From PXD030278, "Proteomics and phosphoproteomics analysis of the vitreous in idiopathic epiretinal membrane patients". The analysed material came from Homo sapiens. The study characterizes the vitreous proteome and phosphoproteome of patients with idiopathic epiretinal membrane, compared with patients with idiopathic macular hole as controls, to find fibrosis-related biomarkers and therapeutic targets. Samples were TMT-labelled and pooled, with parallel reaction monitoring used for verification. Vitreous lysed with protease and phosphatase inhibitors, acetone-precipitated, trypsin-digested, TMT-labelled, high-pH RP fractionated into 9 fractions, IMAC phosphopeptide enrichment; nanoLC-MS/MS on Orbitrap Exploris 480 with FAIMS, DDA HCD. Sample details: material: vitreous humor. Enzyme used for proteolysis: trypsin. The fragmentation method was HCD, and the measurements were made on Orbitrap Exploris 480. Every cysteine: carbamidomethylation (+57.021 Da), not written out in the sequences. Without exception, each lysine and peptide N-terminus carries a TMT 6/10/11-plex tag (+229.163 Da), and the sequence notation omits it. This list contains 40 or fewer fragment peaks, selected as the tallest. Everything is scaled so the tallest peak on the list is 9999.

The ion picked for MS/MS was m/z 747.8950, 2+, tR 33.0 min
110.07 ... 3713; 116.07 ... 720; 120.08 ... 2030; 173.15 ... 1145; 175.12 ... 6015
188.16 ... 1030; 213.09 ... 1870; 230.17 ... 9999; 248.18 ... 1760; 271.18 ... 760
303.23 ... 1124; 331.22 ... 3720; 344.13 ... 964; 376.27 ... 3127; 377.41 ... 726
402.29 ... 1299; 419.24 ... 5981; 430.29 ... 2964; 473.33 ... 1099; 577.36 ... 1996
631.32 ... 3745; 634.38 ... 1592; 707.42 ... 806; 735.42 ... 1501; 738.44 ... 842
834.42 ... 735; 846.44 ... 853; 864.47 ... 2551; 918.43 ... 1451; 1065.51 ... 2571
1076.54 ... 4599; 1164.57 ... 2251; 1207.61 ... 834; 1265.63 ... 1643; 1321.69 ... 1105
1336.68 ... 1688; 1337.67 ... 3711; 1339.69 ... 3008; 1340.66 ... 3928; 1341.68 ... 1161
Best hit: TVFGTEPDMIR (99%)
Mods: only the fixed ones; Chemical formula: C63[13C]4H108N15[15N]O20S; Calculated mass: 1493.7751 Da; Mass error: +0.2 ppm; Share of listed intensity explained: 64%; Bond coverage: 8 of 10; From protein: Beta-Ala-His dipeptidase (CNDP1, Q96KN2); Position in protein: 436-446; Neutral mass: 1493.775 Da; Order not shown by the fragments: P7-D8, M9-I10
Fragment annotation: {"y1": 175.12, "y3": 419.24, "y5": 631.32, "y8": 918.43, "y9": 1065.51, "y10": 1164.57, "b1": 331.22, "b2": 430.29, "b3": 577.36, "b4": 634.38, "b5": 735.42, "b6": 864.47, "b8": 1076.54, "y2-NH3": 271.18, "a1": 303.23, "a2": 402.29, "int. PD": 213.09, "int. PDM": 344.13, "immonium F": 120.08, "cleaved tag": 230.17}